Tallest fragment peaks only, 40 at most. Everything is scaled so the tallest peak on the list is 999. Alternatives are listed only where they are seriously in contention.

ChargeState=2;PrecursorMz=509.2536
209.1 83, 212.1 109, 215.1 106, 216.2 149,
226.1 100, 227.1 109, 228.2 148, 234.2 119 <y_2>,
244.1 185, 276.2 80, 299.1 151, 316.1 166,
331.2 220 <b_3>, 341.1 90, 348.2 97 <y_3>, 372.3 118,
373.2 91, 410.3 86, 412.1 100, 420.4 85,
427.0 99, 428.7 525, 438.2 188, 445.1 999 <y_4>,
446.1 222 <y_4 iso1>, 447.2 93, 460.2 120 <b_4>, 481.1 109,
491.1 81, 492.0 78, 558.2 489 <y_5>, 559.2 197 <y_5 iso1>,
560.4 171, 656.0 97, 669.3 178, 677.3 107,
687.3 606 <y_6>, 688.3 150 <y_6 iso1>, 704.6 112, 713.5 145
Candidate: SGWELPNSK
How sure: 99%
Also possible: none in contention
Intensity explained: 45%

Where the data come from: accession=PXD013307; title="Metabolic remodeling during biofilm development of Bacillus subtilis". Source organism: Bacillus subtilis subsp. subtilis NCIB 3610 = ATCC 6051 = DSM 10. The sample: strain: NCIB 3610; material: pellicle biofilm cells; time: 28 h. The proteins were cleaved with trypsin. The peptide ions were fragmented by HCD. Fragment masses are of low resolution, good to about 0.5 m/z.